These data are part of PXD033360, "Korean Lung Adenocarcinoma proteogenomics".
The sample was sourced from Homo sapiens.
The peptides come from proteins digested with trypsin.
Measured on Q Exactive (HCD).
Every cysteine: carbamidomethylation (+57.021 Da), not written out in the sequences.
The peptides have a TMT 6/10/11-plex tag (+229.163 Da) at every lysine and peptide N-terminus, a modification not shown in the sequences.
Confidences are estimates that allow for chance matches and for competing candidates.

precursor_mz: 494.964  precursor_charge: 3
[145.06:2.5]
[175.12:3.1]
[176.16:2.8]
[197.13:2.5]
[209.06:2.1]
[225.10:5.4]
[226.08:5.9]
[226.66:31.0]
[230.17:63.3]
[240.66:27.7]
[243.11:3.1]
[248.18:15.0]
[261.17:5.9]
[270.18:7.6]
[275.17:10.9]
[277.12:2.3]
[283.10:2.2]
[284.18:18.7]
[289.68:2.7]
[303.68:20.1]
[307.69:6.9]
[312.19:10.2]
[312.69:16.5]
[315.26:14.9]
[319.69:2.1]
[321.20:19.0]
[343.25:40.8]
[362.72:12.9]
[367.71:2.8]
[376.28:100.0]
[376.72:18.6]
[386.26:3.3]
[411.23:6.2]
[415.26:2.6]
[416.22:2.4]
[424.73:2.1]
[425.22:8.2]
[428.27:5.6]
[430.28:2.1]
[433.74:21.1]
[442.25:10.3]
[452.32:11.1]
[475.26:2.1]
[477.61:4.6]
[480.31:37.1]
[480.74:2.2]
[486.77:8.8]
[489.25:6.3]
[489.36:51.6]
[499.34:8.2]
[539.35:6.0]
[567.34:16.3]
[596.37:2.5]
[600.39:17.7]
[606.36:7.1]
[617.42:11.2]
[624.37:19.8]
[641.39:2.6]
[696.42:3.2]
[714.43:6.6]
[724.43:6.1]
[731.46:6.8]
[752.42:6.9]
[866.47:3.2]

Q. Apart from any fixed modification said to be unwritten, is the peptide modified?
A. No modifications to list.

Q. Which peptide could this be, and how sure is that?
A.
* LHSGQNQLK: 0.99

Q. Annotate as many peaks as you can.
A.
376.28: y1+
230.17: intact tag
489.36: y2+
343.25: b1+
480.31: b2+
240.66: b2++
433.74: b6++
303.68: b4-H2O++
624.37: b4+
284.18: b3++
376.72: b5++
600.39: y3-NH3+
312.69: b4++
567.34: b3+
315.26: a1+
617.42: y3+
452.32: a2+
275.17: b3-H2O++
425.22: b6-NH3++
606.36: b4-H2O+
752.42: b5+
731.46: y4+
714.43: y4-NH3+
489.25: b7-NH3++
724.43: a5+
539.35: a3+
225.10: internal HS
866.47: b6+
243.11: internal QN
367.71: b5-H2O++
596.37: a4+
145.06: internal SG
424.73: b6-H2O++

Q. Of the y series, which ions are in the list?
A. y1, y2, y3 and y4.

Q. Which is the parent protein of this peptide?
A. Delta-1-pyrroline-5-carboxylate synthase (ALDH18A1, P54886), residues 141 to 149.